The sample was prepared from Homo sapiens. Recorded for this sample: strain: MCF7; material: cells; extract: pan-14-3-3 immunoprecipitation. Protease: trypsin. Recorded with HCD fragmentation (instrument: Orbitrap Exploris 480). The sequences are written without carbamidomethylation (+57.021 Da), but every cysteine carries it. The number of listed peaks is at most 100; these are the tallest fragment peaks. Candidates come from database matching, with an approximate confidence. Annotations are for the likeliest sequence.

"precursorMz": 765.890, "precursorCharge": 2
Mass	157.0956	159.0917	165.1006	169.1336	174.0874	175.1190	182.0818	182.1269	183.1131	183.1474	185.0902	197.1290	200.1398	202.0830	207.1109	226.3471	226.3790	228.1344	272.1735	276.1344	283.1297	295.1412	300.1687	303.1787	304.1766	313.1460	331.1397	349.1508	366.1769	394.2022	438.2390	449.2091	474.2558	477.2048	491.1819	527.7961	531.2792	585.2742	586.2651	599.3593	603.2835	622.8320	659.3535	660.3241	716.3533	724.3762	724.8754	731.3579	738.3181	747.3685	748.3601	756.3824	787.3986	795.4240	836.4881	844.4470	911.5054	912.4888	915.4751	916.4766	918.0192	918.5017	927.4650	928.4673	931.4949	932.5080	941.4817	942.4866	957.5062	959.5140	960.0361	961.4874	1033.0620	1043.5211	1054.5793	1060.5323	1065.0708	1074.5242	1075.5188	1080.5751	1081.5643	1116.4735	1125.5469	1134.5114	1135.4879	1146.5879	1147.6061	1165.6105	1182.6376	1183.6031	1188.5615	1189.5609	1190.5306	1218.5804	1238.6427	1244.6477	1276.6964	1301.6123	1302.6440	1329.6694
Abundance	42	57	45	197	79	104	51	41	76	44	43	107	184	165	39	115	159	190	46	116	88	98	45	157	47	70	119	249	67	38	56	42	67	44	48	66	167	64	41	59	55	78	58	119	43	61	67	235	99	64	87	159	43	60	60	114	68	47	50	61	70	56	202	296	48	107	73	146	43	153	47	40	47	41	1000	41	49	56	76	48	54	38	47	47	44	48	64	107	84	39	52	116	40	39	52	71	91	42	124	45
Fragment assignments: 474.2558 [y4], 531.2792 [y5], 660.3241 [y6], 731.3579 [y7], 366.1769 [y7^2+], 844.4470 [y8], 1054.5793 [y10], 527.7961 [y10^2+], 1182.6376 [y11], 202.0830 [b2], 349.1508 [b3], 477.2048 [b4], 1165.6105 [y11-NH3], 331.1397 [b3-H2O], 174.0874 [a2]
Shortlist:
#1 NSFQPLIAEGPETK: 0.90
PTMs: none; Molecular formula: C68H107N17O23; Intensity explained: 30%; Bonds covered: 8 of 13; Protein match: StAR-related lipid transfer protein 13 (STARD13, Q9Y3M8); Order not fixed by the main ion series: N1-S2, P5-L6, P11-K14